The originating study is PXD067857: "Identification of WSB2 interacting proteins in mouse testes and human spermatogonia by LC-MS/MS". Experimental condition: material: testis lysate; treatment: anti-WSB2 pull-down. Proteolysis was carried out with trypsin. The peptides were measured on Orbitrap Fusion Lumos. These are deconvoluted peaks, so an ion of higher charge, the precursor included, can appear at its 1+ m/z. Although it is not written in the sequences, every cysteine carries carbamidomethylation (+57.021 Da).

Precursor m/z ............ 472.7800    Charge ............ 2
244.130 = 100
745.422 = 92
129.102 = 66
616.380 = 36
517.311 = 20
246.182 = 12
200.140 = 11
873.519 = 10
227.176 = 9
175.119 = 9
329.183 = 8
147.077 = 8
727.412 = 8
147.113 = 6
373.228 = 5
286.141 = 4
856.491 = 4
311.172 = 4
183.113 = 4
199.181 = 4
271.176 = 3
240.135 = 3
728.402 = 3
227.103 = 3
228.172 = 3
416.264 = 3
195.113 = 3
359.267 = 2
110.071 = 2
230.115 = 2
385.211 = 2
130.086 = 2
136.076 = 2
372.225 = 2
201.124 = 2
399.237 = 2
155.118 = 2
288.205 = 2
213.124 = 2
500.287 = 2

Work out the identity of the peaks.
y1 175.119
y2 288.205
y3 416.264
y4 517.311
y5 616.380
y6 745.422
y7 873.519
b2 200.140
b3 329.183
y2-NH3 271.176
y3-NH3 399.237
y4-NH3 500.287
y6-H2O 727.412
y6-NH3 728.402
y7-NH3 856.491
b2-NH3 183.113
b3-H2O 311.172
int(VT) 201.124
int(TQ) 230.115

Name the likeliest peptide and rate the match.
1. AKEVTQLR [very high, 99%]

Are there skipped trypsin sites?
Total missed: 1 (after K2).

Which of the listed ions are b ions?
b2 and b3.

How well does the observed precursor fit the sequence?
The mass error is +0.4 ppm, as the calculated m/z is 472.7798.